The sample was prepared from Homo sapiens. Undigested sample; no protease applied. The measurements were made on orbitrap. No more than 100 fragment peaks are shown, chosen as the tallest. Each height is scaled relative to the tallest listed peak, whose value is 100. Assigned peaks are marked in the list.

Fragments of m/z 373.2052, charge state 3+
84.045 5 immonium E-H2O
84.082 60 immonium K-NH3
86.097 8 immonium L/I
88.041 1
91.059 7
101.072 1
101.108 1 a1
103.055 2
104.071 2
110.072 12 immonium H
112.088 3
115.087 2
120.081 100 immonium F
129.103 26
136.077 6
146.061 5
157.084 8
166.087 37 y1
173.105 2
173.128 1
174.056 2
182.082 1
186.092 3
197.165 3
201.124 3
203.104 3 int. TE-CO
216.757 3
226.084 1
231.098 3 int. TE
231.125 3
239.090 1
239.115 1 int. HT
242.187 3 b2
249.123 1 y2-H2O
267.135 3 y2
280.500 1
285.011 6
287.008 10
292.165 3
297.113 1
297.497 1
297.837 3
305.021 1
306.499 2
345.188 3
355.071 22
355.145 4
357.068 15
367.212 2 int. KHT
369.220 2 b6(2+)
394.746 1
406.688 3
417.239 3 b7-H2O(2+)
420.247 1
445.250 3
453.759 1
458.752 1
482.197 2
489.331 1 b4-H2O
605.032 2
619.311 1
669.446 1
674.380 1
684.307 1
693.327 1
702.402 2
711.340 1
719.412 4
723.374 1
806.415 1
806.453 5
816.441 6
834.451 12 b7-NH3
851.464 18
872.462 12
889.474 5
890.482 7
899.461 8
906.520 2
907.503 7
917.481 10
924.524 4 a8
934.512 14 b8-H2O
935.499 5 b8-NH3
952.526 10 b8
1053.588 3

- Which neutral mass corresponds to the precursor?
  It comes to 1116.594 Da, via (m/z − 1.00728) × 3.

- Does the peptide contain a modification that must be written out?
  No, nothing to report.

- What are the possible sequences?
  KLKHTENTF
Match confidence: secure, 99%

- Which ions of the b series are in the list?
  b2, b6 and b8.

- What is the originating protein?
  Caldesmon (CALD1, Q05682), residues 502 to 510.

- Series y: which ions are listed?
  y1 and y2.